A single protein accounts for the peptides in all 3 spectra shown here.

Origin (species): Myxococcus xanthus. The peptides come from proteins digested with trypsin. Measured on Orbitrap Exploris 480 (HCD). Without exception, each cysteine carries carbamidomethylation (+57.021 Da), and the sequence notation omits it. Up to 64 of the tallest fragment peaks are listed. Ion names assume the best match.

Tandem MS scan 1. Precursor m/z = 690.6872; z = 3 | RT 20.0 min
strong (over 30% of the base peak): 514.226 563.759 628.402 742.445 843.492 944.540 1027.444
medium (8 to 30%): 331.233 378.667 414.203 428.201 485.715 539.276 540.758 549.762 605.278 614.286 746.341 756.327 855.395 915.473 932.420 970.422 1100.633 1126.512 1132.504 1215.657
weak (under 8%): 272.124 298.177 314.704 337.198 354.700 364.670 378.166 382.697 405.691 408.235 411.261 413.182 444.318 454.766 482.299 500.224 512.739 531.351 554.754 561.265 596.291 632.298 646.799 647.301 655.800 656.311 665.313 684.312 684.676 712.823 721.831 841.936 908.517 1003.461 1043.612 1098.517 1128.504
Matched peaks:
m/z 331.23: y3 +LAK
m/z 444.32: y4 +L
m/z 531.35: y5 +S
m/z 628.40: y6 +P
m/z 314.70: y6++
m/z 742.45: y7 +N
m/z 843.49: y8 +T
m/z 944.54: y9 +T
m/z 1043.61: y10 +V
m/z 1100.63: y11 +G
m/z 1215.66: y12 +D
m/z 337.20: b3 +KAH
m/z 408.24: b4 +A
m/z 539.28: b5 +M
m/z 596.29: b6 +G
m/z 756.33: b7 +C
m/z 378.67: b7++
m/z 855.40: b8 +V
m/z 428.20: b8++
m/z 970.42: b9 +D
m/z 485.72: b9++
m/z 1027.44: b10 +G
m/z 514.23: b10++
m/z 1126.51: b11 +V
m/z 563.76: b11++
m/z 614.29: b12++ +T
m/z 721.83: b14++ +TN
m/z 554.75: b11-H2O++
m/z 605.28: b12-H2O++
m/z 655.80: b13-H2O++
m/z 712.82: b14-H2O++
m/z 1098.52: a11
m/z 684.68: precursor-H2O+++
m/z 272.12: internal VDG
m/z 298.18: internal PSL
m/z 411.26: internal PSLL
m/z 482.30: internal PSLLA
Rank 1: KAHAMGCVDGVTTNPSLLAK
Estimated probability: 99%

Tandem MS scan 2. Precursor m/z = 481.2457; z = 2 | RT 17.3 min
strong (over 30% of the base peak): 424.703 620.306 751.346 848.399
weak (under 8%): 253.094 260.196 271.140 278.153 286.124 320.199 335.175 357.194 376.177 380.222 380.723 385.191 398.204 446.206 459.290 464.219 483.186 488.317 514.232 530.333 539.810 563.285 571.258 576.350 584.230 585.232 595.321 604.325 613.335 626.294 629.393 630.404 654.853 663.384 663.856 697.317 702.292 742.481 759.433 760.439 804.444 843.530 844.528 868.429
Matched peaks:
m/z 278.15: y2 +MK
m/z 335.18: y3 +G
m/z 464.22: y4 +E
m/z 563.29: y5 +V
m/z 620.31: y6 +G
m/z 751.35: y7 +M
m/z 376.18: y7++
m/z 848.40: y8 +P
m/z 424.70: y8++
m/z 446.21: y4-H2O
m/z 286.12: internal PMG
m/z 385.19: internal PMGV
m/z 514.23: internal PMGVE
m/z 571.26: internal PMGVEG
Rank 1: IPMGVEGMK
Estimated probability: 99%
Probable second peptide in the scan: LTEDHTLVAAQLK (3+), giving y2 260.20, y4 459.29, y5 530.33, b6 697.32, y7 742.48, y8 843.53

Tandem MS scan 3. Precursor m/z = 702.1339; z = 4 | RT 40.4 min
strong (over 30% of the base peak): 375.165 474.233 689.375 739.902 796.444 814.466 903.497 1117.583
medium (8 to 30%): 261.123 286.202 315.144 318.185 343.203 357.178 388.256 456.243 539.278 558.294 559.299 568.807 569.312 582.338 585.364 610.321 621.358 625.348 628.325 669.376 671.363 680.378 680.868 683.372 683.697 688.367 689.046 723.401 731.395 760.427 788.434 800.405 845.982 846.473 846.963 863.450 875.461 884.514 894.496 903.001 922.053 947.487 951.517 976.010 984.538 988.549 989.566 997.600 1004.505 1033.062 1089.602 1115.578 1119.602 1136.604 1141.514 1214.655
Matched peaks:
m/z 388.26: y4
m/z 814.47: y8
m/z 951.52: y9 +H
m/z 1136.60: y11 +AN
m/z 568.81: y11++
m/z 625.35: y12++ +L
m/z 689.38: y13++ +Q
m/z 739.90: y14++ +T
m/z 796.44: y15++ +I
m/z 845.98: y16++ +V
m/z 903.00: y17++ +N
m/z 984.54: y18++ +Y
m/z 1033.06: y19++ +P
m/z 689.05: y19+++
m/z 1089.60: y20++ +L
m/z 760.43: y21+++ +T
m/z 357.18: b4
m/z 456.24: b5 +V
m/z 628.33: b7 +AT
m/z 1115.58: b11
m/z 1214.66: b12 +V
m/z 1119.60: y11-NH3
m/z 680.38: y13-H2O++
m/z 680.87: y13-NH3++
m/z 731.40: y14-NH3++
m/z 894.50: y17-NH3++
m/z 976.01: y18-NH3++
m/z 610.32: b7-H2O
m/z 723.40: b8-H2O
m/z 261.12: internal PY
m/z 375.17: internal PYN
m/z 474.23: internal PYNV
m/z 688.37: internal PYNVIT
m/z 569.31: y11++ M+1
m/z 903.50: y17++ M+1
Rank 1: LGADVATLPYNVITQLANHPLTDAGIK
Estimated probability: 99%

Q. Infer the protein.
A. Probable transaldolase (tal, Q1CZW4).

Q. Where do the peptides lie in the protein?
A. KAHAMGCVDGVTTNPSLLAK (15-34), IPMGVEGMK (84-92), LGADVATLPYNVITQLANHPLTDAGIK (178-204).

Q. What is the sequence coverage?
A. 25% of the protein: 56 of 223 residues.